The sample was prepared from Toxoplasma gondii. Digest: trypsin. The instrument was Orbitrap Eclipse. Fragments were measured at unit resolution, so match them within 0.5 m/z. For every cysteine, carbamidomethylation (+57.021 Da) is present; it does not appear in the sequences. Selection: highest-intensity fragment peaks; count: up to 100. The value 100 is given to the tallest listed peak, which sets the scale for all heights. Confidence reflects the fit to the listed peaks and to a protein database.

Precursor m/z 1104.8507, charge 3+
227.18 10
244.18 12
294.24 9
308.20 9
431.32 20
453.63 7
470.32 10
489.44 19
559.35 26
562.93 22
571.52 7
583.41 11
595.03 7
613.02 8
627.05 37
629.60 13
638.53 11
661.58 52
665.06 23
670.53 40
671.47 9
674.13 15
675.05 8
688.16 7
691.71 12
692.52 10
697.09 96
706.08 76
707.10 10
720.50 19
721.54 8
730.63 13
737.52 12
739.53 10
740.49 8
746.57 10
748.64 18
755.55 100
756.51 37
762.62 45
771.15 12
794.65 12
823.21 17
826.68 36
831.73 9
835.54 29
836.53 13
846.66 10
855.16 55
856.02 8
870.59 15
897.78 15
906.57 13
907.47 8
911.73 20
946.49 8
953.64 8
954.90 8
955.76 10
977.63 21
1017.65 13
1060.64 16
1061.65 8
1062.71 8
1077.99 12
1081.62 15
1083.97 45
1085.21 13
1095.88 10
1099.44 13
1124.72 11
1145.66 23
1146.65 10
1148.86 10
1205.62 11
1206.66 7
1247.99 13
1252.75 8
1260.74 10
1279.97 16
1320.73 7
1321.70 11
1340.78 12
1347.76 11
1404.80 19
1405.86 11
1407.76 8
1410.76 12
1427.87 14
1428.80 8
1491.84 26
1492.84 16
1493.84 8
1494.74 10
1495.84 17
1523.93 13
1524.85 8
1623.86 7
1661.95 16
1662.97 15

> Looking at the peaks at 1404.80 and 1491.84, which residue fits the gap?
For a gap of 87.04, the match is serine (S), with residue mass 87.03.

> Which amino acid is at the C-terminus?
Lysine (K)

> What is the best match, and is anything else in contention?
#1 SRPELHDAAM[Oxidation]QSAIQGLSGSDGAM[Oxidation]DPVGAHFK (99%)

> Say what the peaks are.
b2-NH3 = 227.18 | b2 = 244.18 | y2 = 294.24 | y3 = 431.32 | b4 = 470.32 | b9^2 = 489.44 | y5 = 559.35 | b10^2 = 562.93 | b5 = 583.41 | b11^2 = 627.05 | b12^2 = 670.53 | y21^3 = 688.16 | b13^2 = 706.08 | b6 = 720.50 | b6 isotope = 721.54 | y7-H2O = 737.52 | y15^2 = 746.57 | y7 = 755.55 | y7 isotope = 756.51 | b14^2 = 762.62 | b15^2 = 826.68 | y17^2 = 831.73 | b7 = 835.54 | b7 isotope = 836.53 | b16^2 = 855.16 | y8 = 870.59 | b8 = 906.57 | b8 isotope = 907.47 | b17^2 = 911.73 | b9 = 977.63 | y9 = 1017.65 | b10 = 1124.72 | y11 = 1145.66 | y11 isotope = 1146.65 | b23^2 = 1148.86 | b11 = 1252.75 | y12 = 1260.74 | b25^2 = 1279.97 | b12-H2O = 1321.70 | y13 = 1347.76 | y14 = 1404.80 | y14 isotope = 1405.86 | b13 = 1410.76 | y15 = 1491.84 | y15 isotope = 1492.84 | a14 = 1495.84 | b14 = 1523.93 | b14 isotope = 1524.85 | a15 = 1623.86 | y17 = 1661.95 | y17 isotope = 1662.97

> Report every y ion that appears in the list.
y2, y3, y5, y7, y8, y9, y11, y12, y13, y14, y15, y17 and y21.

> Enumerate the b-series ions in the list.
b2, b4, b5, b6, b7, b8, b9, b10, b11, b12, b13, b14, b15, b16, b17, b23 and b25.

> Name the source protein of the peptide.
Uncharacterized protein (TGME49_231410, A0A125YYF7), residues 401 to 432.